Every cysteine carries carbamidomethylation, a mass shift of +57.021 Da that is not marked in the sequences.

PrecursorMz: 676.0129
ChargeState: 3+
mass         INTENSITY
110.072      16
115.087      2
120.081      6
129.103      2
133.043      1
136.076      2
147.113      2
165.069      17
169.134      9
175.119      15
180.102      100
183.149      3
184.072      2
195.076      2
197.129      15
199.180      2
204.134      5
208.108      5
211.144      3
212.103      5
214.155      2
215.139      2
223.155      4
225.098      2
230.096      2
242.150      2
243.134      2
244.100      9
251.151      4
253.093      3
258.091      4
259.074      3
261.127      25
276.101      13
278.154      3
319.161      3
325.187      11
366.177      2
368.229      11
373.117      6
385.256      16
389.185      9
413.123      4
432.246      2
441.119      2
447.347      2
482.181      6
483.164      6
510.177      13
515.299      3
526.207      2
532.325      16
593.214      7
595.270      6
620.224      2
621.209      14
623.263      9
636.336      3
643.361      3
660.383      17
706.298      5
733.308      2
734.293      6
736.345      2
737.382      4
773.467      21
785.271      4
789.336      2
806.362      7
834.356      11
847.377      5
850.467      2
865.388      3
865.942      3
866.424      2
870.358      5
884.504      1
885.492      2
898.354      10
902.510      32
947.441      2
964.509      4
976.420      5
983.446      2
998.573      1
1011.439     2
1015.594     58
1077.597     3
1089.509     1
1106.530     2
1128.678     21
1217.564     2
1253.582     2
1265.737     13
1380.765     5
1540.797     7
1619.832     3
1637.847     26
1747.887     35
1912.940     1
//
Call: LM(ox)QPCDHIIEIQFPLR
Posterior probability: 99%
Mods: oxidation on M2
Cleavages seen: 14 of 15
Measured neutral mass: 2025.017 Da
Marked peaks:
110.072	immonium H
120.081	immonium F
133.043	immonium C(cam)
175.119	y1
183.149	int. PL-CO
197.129	b2-CH4SO
211.144	int. PL
214.155	int. IQ-CO
215.139	int. IE-CO
223.155	int. HI-CO
225.098	int. DH-CO
230.096	int. PC-CO
242.150	int. IQ
243.134	int. IE
251.151	int. HI
253.093	int. DH
258.091	int. PC
261.127	b2
276.101	int. M(ox)Q
325.187	b3-CH4SO
366.177	int. DHI
368.229	y3-NH3
373.117	int. PCD
385.256	y3
389.185	b3
413.123	int. CDH
510.177	int. PCDH
515.299	y4-NH3
526.207	int. CDHI
532.325	y4
623.263	int. PCDHI
643.361	y5-NH3
660.383	y5
736.345	int. PCDHII
773.467	y6
834.356	b7-CH4SO
870.358	a7
884.504	y7-H2O
885.492	y7-NH3
898.354	b7
902.510	y7
947.441	b8-CH4SO
983.446	a8
998.573	y8-NH3
1011.439	b8
1015.594	y8
1128.678	y9
1265.737	y10
1380.765	y11
1540.797	y12
1619.832	y13-H2O
1637.847	y13
1747.887	y14-H2O
1912.940	y15

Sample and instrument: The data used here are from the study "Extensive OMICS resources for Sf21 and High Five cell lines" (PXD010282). The study covers Spodoptera frugiperda and Trichoplusia ni. Conditions of this sample: strain: Sf21; material: cells; extract: tryptic peptides, high pH reversed-phase prefractionated; method: MaxQuant Andromeda peak list, HCD FTMS. The proteins were cleaved with trypsin. Peaks come from MaxQuant's processed lists, in which most multiply charged fragments are given as 1+.